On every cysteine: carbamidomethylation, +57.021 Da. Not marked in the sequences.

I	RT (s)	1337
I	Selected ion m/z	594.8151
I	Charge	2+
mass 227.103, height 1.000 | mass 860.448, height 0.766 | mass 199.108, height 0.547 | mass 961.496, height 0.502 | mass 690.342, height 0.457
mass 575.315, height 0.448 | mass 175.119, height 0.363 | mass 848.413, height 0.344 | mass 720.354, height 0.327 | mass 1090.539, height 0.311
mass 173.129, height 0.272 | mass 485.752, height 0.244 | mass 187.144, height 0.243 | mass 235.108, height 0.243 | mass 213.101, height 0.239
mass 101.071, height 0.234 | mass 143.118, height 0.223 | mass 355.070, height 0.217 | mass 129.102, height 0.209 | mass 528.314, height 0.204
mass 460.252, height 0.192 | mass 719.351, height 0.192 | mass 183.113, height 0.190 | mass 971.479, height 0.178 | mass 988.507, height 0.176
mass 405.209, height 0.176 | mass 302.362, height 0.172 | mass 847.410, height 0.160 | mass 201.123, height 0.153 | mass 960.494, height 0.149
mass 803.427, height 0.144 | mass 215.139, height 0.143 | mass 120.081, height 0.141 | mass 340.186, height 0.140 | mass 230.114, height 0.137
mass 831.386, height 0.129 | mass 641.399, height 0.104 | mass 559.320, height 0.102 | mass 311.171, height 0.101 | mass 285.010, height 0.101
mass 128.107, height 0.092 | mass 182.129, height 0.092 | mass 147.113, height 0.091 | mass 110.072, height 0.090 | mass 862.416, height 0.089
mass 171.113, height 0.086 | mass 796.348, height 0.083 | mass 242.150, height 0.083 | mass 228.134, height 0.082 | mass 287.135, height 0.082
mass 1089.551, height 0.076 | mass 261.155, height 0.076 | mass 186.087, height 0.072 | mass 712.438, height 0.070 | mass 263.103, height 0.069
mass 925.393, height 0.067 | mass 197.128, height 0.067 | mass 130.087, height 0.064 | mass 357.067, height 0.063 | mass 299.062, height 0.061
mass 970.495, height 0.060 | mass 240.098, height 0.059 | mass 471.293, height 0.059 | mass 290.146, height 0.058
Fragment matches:
  175.119 y(1)+
  405.209 y(3)+
  575.315 y(5)+
  690.342 y(6)+
  803.427 y(7)+
  860.448 y(8)+
  988.507 y(9)+
  1089.551 y(10)+
  201.123 b(2)+
  287.135 y(2)-NH3+
  970.495 y(9)-H2O+
  971.479 y(9)-NH3+
  485.752 y(9)-H2O++
  183.113 b(2)-H2O+
  311.171 b(3)-H2O+
  173.129 a(2)+
  101.071 Imm-Q
Putative peptide: VTQGLDGLTER
Assignment confidence: 99%
Modifications: none | Precursor error: +0.9 ppm | Matched intensity: 34% | Bonds covered: 8 of 10 | Residues whose order the peaks leave open: G7-L8, T9-E10

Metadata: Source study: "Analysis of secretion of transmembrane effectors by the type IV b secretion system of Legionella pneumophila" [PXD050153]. This one is from Legionella pneumophila. Sucrose gradient membrane fractionation into 12 fractions, optional 8 M urea extraction, SDS-PAGE, in-gel trypsin/chymotrypsin digestion; Easy-nLC 1200 reversed phase 57 or 87 min gradient, Q Exactive HF data-dependent HCD. Digest: trypsin. The peptide ions were fragmented by HCD.